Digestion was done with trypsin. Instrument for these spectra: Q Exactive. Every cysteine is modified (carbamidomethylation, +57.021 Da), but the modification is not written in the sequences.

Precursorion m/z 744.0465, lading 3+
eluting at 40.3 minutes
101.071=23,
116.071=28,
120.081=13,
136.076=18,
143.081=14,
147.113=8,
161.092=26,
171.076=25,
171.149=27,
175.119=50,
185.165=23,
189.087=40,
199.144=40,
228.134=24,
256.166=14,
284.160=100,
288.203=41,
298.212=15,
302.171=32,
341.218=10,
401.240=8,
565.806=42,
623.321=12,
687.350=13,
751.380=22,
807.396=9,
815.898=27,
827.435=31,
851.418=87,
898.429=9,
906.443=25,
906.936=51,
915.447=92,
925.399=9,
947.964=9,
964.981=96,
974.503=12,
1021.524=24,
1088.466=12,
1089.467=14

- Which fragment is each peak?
  175.12: y1 +R; 288.20: y2 +L; 827.44: y7; 974.50: y8 +F; 565.81: y9++ +R; 623.32: y10++ +D; 687.35: y11++ +Q; 751.38: y12++ +Q; 815.90: y13++ +E; 851.42: y14++ +A; 915.45: y15++ +Q; 964.98: y16++ +V; 1021.52: y17++ +I; 189.09: b2 +ST; 302.17: b3 +I; 401.24: b4 +V; 906.44: y15-H2O++; 906.94: y15-NH3++; 171.08: b2-H2O; 284.16: b3-H2O; 161.09: a2; 228.13: internal-VQ; 341.22: internal-IVQ; 101.07: imm Q; 120.08: imm F

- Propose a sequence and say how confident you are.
  STIVQAEQQDRFPQQGELR - very high

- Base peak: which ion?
  The ion b3-H2O accounts for m/z 284.160: the first 3 residues (STI), charge 1+ after loss of water.